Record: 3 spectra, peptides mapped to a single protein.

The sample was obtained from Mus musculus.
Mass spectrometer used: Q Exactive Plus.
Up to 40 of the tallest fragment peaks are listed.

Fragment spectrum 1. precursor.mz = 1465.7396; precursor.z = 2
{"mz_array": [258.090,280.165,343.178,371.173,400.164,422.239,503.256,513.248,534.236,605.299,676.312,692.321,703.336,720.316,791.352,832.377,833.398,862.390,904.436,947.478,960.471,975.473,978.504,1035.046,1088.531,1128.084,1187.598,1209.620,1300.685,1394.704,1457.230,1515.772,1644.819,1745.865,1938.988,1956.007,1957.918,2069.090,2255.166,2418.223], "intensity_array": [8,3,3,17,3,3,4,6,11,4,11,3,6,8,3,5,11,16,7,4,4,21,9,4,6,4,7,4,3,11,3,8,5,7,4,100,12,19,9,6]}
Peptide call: AAPC[Carbamidomethyl]IYWLPLTESQIVQKEAEQAER
Chance of being right: 99%
Peak labels:
m/z 258.090: internal PC[Carbamidomethyl]
m/z 371.173: internal PC[Carbamidomethyl]I
m/z 400.164: b4
m/z 503.256: y4
m/z 513.248: b5
m/z 534.236: internal PC[Carbamidomethyl]IY
m/z 676.312: b6
m/z 703.336: y6
m/z 720.316: internal PC[Carbamidomethyl]IYW
m/z 832.377: y7
m/z 833.398: internal PC[Carbamidomethyl]IYWL
m/z 862.390: b7
m/z 947.478: a8
m/z 960.471: y8
m/z 975.473: b8
m/z 978.504: y17++
m/z 1035.046: y18++
m/z 1088.531: y9
m/z 1128.084: y19++
m/z 1187.598: y10
m/z 1209.620: y20++
m/z 1300.685: y11
m/z 1394.704: y23++
m/z 1457.230: p-NH3++
m/z 1515.772: y13
m/z 1644.819: y14
m/z 1745.865: y15
m/z 1938.988: y17-NH3
m/z 1956.007: y17
m/z 2069.090: y18
m/z 2255.166: y19
m/z 2418.223: y20

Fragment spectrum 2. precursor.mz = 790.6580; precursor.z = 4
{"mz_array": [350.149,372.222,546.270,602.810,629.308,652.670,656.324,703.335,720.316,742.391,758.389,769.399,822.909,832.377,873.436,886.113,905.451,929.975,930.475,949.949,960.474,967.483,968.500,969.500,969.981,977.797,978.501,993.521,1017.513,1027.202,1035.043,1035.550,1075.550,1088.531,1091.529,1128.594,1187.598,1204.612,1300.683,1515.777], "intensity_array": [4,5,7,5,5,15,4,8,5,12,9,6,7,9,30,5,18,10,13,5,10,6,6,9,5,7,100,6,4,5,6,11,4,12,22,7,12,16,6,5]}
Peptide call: TKAAPC[Carbamidomethyl]IYWLPLTESQIVQKEAEQAER
Chance of being right: 99%
Peak labels:
m/z 350.149: internal YW
m/z 372.222: b4
m/z 546.270: b9++
m/z 602.810: b10++
m/z 629.308: b6
m/z 652.670: y17+++
m/z 656.324: internal PLTESQ
m/z 703.335: y6
m/z 720.316: internal PC[Carbamidomethyl]IYW
m/z 742.391: b7
m/z 832.377: y7
m/z 873.436: y15++
m/z 905.451: b8
m/z 929.975: y16++
m/z 930.475: b16++
m/z 960.474: y8
m/z 969.500: y17-H2O++
m/z 969.981: y17-NH3++
m/z 978.501: y17++
m/z 1035.043: y18++
m/z 1035.550: y18++ isotope
m/z 1088.531: y9
m/z 1091.529: b9
m/z 1187.598: y10
m/z 1204.612: b10
m/z 1300.683: y11

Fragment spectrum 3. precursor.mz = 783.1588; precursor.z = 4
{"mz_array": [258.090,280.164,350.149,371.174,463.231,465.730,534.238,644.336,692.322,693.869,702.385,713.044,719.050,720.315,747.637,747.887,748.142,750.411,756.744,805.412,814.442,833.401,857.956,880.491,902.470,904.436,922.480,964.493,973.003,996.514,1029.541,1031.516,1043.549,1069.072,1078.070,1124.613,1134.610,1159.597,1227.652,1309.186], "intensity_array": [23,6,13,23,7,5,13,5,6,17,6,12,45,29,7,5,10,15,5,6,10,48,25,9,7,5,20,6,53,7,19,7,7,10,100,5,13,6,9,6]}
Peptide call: AAPC[Carbamidomethyl]IYWLPLTESQIVQKEAEQAERAK
Chance of being right: 99%
Peak labels:
m/z 258.090: internal PC[Carbamidomethyl]
m/z 350.149: internal YW
m/z 371.174: internal PC[Carbamidomethyl]I
m/z 463.231: internal IYW
m/z 534.238: internal PC[Carbamidomethyl]IY
m/z 644.336: y11++
m/z 693.869: y12++
m/z 702.385: y6
m/z 719.050: y19+++
m/z 720.315: internal PC[Carbamidomethyl]IYW
m/z 747.637: y25++++
m/z 747.887: y25++++ isotope
m/z 748.142: y25++++ 2nd isotope
m/z 750.411: y13++
m/z 756.744: y20+++
m/z 814.442: y14++
m/z 833.401: internal PC[Carbamidomethyl]IYWL
m/z 857.956: y15++
m/z 902.470: y8
m/z 922.480: y16++
m/z 964.493: y17-NH3++
m/z 973.003: y17++
m/z 996.514: y25+++
m/z 1029.541: y18++
m/z 1031.516: y9
m/z 1069.072: y19-H2O++
m/z 1078.070: y19++
m/z 1134.610: y20++
m/z 1159.597: y10
m/z 1227.652: y21++
m/z 1309.186: y22++

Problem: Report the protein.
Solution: Apoptotic chromatin condensation inducer in the nucleus (Acin1, Q9JIX8).

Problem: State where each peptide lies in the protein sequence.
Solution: TKAAPCIYWLPLTESQIVQKEAEQAER (1217-1243), AAPCIYWLPLTESQIVQKEAEQAER (1219-1243), AAPCIYWLPLTESQIVQKEAEQAERAK (1219-1245).

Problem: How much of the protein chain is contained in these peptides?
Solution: 2% of the protein: 29 of 1338 residues.